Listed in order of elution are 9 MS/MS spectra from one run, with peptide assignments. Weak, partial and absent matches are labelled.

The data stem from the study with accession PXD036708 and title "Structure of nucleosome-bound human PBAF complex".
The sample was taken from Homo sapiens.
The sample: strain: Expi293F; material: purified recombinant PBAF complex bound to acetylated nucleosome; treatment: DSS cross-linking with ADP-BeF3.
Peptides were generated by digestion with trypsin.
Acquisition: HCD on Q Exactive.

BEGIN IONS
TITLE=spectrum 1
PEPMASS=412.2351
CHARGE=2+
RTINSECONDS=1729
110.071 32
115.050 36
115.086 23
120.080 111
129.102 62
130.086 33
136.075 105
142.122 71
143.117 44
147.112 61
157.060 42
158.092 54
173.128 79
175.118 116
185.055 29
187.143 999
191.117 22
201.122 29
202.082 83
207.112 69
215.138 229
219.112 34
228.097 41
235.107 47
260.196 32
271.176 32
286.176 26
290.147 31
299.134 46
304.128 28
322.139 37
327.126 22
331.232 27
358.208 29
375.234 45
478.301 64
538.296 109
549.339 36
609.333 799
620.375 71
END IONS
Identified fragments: [(175.12, "y1 +R"), (375.23, "y3 +SI"), (538.30, "y4 +Y"), (609.33, "y5 +A"), (215.14, "b2 +TI"), (286.18, "b3 +A"), (158.09, "y1-NH3"), (271.18, "y2-NH3"), (358.21, "y3-NH3"), (187.14, "a2"), (173.13, "int SI-CO"), (201.12, "int SI"), (207.11, "int AY-CO"), (235.11, "int AY"), (304.13, "int AYS-H2O"), (322.14, "int AYS"), (136.08, "imm. Y")]
Peptide matches: {"TIAYSIR": 0.90}
Elemental formula: C37H62N10O11; Explained intensity: 73%; Bond coverage: 4 of 6; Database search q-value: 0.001; Protein: SWI/SNF-related matrix-associated actin-dependent regulator of chromatin subfamily B member 1 (SMARCB1, Q12824); Precursor neutral mass: 822.456 Da; Cleavage: one end was not made by the enzyme

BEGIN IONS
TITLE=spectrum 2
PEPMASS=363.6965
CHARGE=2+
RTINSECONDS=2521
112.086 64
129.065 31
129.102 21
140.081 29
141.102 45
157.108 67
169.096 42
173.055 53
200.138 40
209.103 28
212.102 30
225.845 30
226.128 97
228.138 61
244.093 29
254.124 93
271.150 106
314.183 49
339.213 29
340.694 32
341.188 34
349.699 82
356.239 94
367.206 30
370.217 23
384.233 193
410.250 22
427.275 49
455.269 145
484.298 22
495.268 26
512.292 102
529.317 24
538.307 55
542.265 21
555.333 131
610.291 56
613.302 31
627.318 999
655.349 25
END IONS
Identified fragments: none made
Peptide matches: not identified
Precursor neutral mass: 725.378 Da

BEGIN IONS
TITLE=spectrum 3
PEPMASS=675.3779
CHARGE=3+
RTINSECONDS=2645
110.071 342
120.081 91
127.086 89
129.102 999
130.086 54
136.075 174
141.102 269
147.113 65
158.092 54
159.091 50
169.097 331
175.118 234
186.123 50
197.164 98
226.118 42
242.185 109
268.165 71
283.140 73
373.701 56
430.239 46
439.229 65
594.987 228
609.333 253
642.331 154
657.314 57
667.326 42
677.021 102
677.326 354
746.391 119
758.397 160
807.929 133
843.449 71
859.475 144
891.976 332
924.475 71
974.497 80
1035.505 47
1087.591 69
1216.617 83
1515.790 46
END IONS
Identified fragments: [(175.12, "y1 +R"), (439.23, "y3 +YT"), (609.33, "y5 +GL"), (746.39, "y6 +H"), (373.70, "y6^2"), (859.48, "y7 +L"), (430.24, "y7^2"), (974.50, "y8 +D"), (1087.59, "y9 +L"), (1216.62, "y10 +E"), (1515.79, "y13 +GGK(+57.02)"), (758.40, "y13^2"), (807.93, "y14^2 +V"), (843.45, "y15^2 +A"), (891.98, "y16^2 +P"), (594.99, "y16^3"), (242.19, "b2 +KI"), (158.09, "y1-NH3"), (141.10, "int PA-CO"), (169.10, "int PA"), (268.17, "int PAV"), (110.07, "imm. H"), (136.08, "imm. Y")]
Peptide matches: {"KIPAVGGK(+57.02)ELDLHGLYTR": 0.70, "other": 0.30}
Precursor neutral mass: 2023.112 Da

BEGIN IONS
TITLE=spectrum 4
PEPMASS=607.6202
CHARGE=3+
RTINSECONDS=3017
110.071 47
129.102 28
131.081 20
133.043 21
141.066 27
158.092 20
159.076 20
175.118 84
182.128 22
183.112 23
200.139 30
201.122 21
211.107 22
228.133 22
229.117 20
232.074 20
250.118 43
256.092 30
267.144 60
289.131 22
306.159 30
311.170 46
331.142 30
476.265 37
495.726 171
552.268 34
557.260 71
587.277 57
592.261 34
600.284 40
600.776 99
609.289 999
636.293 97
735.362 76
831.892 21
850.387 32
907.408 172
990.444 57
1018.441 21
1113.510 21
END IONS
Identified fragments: none made
Peptide matches: unidentified
Precursor neutral mass: 1819.839 Da

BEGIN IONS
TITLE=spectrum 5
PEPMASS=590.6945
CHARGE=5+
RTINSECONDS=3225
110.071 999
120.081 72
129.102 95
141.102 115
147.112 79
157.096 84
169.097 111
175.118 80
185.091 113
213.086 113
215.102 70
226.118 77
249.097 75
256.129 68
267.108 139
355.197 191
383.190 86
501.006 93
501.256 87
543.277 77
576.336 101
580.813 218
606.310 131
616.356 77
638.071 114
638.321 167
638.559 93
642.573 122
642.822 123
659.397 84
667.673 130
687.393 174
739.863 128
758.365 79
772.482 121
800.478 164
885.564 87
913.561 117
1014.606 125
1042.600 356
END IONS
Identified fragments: [(175.12, "y1 +R"), (758.37, "y6"), (739.86, "y13^2"), (606.31, "y17^3"), (667.67, "y19^3 +PS"), (215.10, "b2 +VD"), (383.19, "b4-H2O"), (226.12, "int PAG"), (256.13, "int SPA"), (355.20, "int VSPA"), (110.07, "imm. H"), (120.08, "imm. F")]
Peptide matches: {"VDSVPD(-18.01)VSPAPSPAGIPHGSQTIGNHFQR": 0.10, "VDSVPDVS(-18.01)PAPSPAGIPHGSQTIGNHFQR": 0.10, "VDSVPDVSPAPS(-18.01)PAGIPHGSQTIGNHFQR": 0.10, "VDS(-18.01)VPDVSPAPSPAGIPHGSQTIGNHFQR": 0.10, "other": 0.60}
These differ only in where the modification sits.
Precursor neutral mass: 2948.436 Da

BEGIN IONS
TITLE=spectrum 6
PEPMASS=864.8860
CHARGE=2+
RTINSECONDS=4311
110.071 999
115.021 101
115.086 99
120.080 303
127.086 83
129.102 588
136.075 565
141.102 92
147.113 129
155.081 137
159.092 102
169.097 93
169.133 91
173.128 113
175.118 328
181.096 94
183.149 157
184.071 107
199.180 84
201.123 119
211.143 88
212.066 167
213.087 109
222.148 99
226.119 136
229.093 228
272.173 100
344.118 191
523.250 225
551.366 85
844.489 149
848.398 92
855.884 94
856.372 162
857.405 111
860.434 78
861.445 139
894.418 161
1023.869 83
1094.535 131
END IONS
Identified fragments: [(523.25, "y4"), (894.42, "y7 +EEL"), (1094.54, "y9 +SI"), (229.09, "b2 +NN"), (344.12, "b3 +D"), (212.07, "b2-NH3"), (855.88, "p-H2O^2"), (856.37, "p-NH3^2"), (120.08, "imm. F"), (136.08, "imm. Y")]
Peptide matches: {"NNDYQSIEELKDNF": 0.90}
Elemental formula: C74H109N19O29; Explained intensity: 32%; Bond coverage: 5 of 13; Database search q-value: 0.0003; Protein: Bromodomain-containing protein 7 (BRD7, Q9NPI1); Precursor neutral mass: 1727.757 Da; Cleavage: one end was not made by the enzyme

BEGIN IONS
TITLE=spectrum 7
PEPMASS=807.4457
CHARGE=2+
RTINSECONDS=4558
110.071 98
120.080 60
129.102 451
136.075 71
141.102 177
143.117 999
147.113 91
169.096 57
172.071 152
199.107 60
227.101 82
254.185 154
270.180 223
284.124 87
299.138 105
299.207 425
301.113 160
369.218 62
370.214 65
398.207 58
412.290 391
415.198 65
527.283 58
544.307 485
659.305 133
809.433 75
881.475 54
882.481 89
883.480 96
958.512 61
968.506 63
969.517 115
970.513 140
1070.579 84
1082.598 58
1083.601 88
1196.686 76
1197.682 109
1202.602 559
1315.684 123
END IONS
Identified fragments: [(147.11, "y1 +K"), (544.31, "y5"), (1202.60, "y11"), (1315.68, "y12 +I"), (299.21, "b2 +(+57.02)-LK"), (412.29, "b3 +I"), (1070.58, "b9"), (129.10, "y1-H2O"), (527.28, "y5-NH3"), (143.12, "a1"), (199.11, "int PE-CO"), (227.10, "int PE"), (284.12, "int PEG"), (659.31, "int PEGLFD"), (120.08, "imm. F")]
Peptide matches: {"(+57.02)-LKIPEGLFDPSNVK": 0.25, "LK(+57.02)IPEGLFDPSNVK": 0.10, "other": 0.65}
These differ only in where the modification sits.
Precursor neutral mass: 1612.877 Da

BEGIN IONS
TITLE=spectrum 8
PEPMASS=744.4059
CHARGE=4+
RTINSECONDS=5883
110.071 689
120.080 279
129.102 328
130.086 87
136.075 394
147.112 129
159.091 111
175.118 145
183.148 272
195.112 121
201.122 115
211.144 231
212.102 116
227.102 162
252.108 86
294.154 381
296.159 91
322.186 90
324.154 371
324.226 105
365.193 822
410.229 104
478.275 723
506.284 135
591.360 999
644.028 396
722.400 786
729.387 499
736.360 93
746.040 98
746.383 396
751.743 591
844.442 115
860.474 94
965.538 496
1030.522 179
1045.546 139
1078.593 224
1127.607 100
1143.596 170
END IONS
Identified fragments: [(147.11, "y1 +K"), (729.39, "y6"), (1030.52, "y9 +SVD"), (1143.60, "y10 +I"), (860.47, "y15^2"), (965.54, "y17^2 +PI"), (644.03, "y17^3"), (1078.59, "y19^2 +PE"), (751.74, "y20^3 +P"), (294.15, "b2 +(+43.01)-LH"), (365.19, "b3 +A"), (478.28, "b4 +L"), (591.36, "b5 +L"), (722.40, "b6 +M"), (410.23, "b7^2 +P"), (1045.55, "b9 +PE"), (130.09, "y1-NH3"), (129.10, "a1"), (183.15, "int PI-CO"), (195.11, "int PP"), (201.12, "int IS"), (211.14, "int PI"), (212.10, "int PN"), (227.10, "int PE"), (252.11, "int NH"), (322.19, "int HAL"), (324.15, "int PPE"), (324.23, "int PII"), (110.07, "imm. H")]
Peptide matches: {"(+43.01)-LHALLMPPEPIIINHVISVDPNDQKK": 0.35, "other": 0.65}
Precursor neutral mass: 2973.594 Da

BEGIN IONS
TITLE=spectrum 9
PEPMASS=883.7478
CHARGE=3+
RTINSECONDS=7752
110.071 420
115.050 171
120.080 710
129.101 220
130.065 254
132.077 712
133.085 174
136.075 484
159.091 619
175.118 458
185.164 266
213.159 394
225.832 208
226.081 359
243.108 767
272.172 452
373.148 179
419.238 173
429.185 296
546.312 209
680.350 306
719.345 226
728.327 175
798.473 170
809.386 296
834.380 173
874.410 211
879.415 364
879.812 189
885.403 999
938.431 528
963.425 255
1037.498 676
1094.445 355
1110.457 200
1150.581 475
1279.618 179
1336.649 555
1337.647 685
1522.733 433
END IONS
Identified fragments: [(175.12, "y1 +R"), (719.35, "y5"), (834.38, "y6 +D"), (963.43, "y7 +E"), (1094.45, "y8 +M"), (728.33, "y11^2 +M(+15.99)TI"), (213.16, "b2 +VL"), (185.16, "a2"), (120.08, "imm. F"), (136.08, "imm. Y")]
Peptide matches: {"VLLFC(+57.02)QMTSLM(+15.99)TIMEDYFAYR selected as M+1": 0.50, "VLLFC(+57.02)QMTSLMTIM(+15.99)EDYFAYR selected as M+1": 0.30, "VLLFC(+57.02)QM(+15.99)TSLMTIMEDYFAYR selected as M+1": 0.10}
These differ only in where the modification sits.
Protein: SWI/SNF-related matrix-associated actin-dependent regulator of chromatin subfamily A member 4 (SMARCA4, P51532); Precursor neutral mass: 2648.222 Da (M+1 peak)